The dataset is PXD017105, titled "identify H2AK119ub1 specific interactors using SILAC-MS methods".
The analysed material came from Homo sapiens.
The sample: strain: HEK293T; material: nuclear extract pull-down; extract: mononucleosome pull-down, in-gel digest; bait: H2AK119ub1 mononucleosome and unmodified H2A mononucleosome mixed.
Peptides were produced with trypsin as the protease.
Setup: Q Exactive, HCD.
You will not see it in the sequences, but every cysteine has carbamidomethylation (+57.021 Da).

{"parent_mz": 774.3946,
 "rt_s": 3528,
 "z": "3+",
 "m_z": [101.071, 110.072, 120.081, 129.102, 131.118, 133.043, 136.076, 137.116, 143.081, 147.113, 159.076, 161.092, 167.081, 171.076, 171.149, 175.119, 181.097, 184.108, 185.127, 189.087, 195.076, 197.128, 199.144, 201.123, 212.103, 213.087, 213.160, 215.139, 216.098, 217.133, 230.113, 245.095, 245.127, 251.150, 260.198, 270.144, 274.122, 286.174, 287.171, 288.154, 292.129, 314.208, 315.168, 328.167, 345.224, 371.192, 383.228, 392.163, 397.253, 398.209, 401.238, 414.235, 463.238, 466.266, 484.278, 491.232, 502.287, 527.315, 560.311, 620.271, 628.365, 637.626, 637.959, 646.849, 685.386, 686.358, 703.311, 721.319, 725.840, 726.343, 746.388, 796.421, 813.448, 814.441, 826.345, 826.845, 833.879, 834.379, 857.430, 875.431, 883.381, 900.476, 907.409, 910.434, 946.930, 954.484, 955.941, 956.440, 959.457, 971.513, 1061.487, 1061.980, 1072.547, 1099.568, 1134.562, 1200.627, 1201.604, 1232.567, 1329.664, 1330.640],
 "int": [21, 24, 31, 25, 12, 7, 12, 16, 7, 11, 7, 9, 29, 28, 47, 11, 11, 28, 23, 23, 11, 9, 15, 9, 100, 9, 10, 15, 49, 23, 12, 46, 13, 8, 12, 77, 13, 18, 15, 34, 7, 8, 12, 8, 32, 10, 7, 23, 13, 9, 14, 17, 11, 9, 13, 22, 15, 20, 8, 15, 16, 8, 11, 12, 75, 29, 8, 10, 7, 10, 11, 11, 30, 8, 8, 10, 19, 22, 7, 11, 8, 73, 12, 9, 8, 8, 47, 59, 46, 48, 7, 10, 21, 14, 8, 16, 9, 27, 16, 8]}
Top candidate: STVLTPM(+15.99)FVETQASQGTLQTR(+10.01)
Estimated probability: 0.95
Modifications: oxidation on M7 and a heavy SILAC label on R21
Share of listed intensity explained: 39%
Bonds covered: 16 of 20
Organism: Homo sapiens
Annotated peaks: immonium Q at 101.071; immonium F at 120.081; a2 at 161.092; b2-H2O at 171.076; y1 at 185.127; b2 at 189.087; b3-H2O at 270.144; y2 at 286.174; b3 at 288.154; int(TVL) at 314.208; b4-H2O at 383.228; int(PM(+15.99)F) at 392.163; b4 at 401.238; y3 at 414.235; b5-H2O at 484.278; int(PM(+15.99)FV) at 491.232; b5 at 502.287; y4 at 527.315; int(PM(+15.99)FVE) at 620.271; y5 at 628.365; y6 at 685.386; int(PM(+15.99)FVET) at 721.319; y7-NH3 at 796.421; y7 at 813.448; b8-H2O at 875.431; y8 at 900.476; y16++ at 910.434; y9-NH3 at 954.484; y9 at 971.513; y10 at 1099.568; y11 at 1200.627; y12 at 1329.664